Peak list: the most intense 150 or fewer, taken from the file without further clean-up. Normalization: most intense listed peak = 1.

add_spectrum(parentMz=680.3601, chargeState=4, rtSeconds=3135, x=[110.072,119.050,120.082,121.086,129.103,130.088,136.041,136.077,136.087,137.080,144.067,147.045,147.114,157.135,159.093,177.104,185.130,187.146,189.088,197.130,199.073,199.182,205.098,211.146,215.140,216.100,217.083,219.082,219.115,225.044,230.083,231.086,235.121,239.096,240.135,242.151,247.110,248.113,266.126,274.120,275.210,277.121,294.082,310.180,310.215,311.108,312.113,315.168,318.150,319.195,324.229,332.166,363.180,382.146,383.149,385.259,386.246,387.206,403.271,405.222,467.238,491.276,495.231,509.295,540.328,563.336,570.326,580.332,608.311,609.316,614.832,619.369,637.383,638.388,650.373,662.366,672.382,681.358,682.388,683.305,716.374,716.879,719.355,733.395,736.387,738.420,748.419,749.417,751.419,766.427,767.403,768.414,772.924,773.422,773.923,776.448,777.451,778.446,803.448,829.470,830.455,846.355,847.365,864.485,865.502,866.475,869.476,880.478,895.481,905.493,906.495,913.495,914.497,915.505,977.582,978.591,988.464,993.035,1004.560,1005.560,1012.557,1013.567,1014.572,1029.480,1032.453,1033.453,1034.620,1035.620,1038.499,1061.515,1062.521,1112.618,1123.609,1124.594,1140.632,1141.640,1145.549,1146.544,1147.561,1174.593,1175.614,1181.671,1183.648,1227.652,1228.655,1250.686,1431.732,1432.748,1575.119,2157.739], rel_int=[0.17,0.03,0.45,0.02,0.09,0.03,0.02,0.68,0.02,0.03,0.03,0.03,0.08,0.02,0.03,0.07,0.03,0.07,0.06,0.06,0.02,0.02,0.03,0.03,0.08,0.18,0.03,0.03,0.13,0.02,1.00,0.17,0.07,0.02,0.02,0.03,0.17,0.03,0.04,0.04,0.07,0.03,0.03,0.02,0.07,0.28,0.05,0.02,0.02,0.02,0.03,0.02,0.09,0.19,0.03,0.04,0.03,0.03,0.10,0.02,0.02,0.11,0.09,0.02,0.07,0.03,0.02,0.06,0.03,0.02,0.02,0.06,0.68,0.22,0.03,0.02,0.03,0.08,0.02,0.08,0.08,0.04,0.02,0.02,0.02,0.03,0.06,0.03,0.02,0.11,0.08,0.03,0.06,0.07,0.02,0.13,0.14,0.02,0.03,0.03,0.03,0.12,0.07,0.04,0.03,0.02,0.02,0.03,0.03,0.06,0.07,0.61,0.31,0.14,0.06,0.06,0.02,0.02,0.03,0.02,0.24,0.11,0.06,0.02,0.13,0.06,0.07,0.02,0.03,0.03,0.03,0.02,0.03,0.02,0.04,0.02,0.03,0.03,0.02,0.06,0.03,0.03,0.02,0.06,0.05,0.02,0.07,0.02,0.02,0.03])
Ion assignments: 147.114 -> y1, 275.210 -> y2, 403.271 -> y3, 540.328 -> y4, 637.383 -> y5, 319.195 -> y5^2, 766.427 -> y6, 913.495 -> y7, 1012.557 -> y8, 1140.632 -> y9, 1227.652 -> y10, 1431.732 -> y12, 716.374 -> y12^2, 772.924 -> y13^2, 829.470 -> y14^2, 1112.618 -> y19^2, 803.448 -> y21^3, 311.108 -> b2, 382.146 -> b3, 495.231 -> b4, 608.311 -> b5, 736.387 -> b6, 1061.515 -> b9, 1174.593 -> b10, 129.103 -> y1-H2O, 130.088 -> y1-NH3, 385.259 -> y3-H2O, 386.246 -> y3-NH3, 748.419 -> y6-H2O, 895.481 -> y7-H2O, 1123.609 -> y9-NH3, 247.110 -> b2-CH4SO, 318.150 -> b3-CH4SO, 719.355 -> b6-NH3, 467.238 -> a4, 157.135 -> AL-CO internal, 177.104 -> GF-CO internal, 185.130 -> AL internal, 187.146 -> TI-CO internal, 189.088 -> ST internal, 197.130 -> TI-H2O internal, 205.098 -> GF internal, 215.140 -> TI internal, 216.100 -> SQ internal, 219.082 -> M[Oxidation]A internal, 235.121 -> PH internal, 242.151 -> IQ internal, 266.126 -> QH internal, 277.121 -> FE internal, 315.168 -> SQV internal, 332.166 -> M[Oxidation]AL internal, 363.180 -> PHQ internal, 491.276 -> PHQK internal, 110.072 -> immonium H, 120.082 -> immonium F, 136.077 -> immonium Y, 121.086 -> immonium F 13C, 137.080 -> immonium Y 13C, 248.113 -> b2-CH4SO 13C, 312.113 -> b2 13C, 383.149 -> b3 13C, 609.316 -> b5 13C, 638.388 -> y5 13C, 716.879 -> y12^2 13C, 749.417 -> y6-H2O 13C, 773.422 -> y13^2 13C, 773.923 -> y13^2 13C2, 914.497 -> y7 13C, 915.505 -> y7 13C2, 1013.567 -> y8 13C, 1014.572 -> y8 13C2, 1062.521 -> b9 13C, 1141.640 -> y9 13C, 1228.655 -> y10 13C, 1432.748 -> y12 13C
Rank 1: YM[Oxidation]ALIQHSTIIGFSQVFEPHQKK [99%]
Mods: oxidation on M2 | Formula: C125H192N32O34S | Error: +4.2 ppm | Species: Homo sapiens | Stretches of unproven order: Y1-M2, H7-T9, G12-F13

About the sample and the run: The material is from Homo sapiens. The proteins underwent trypsin digestion. Fragmented using HCD.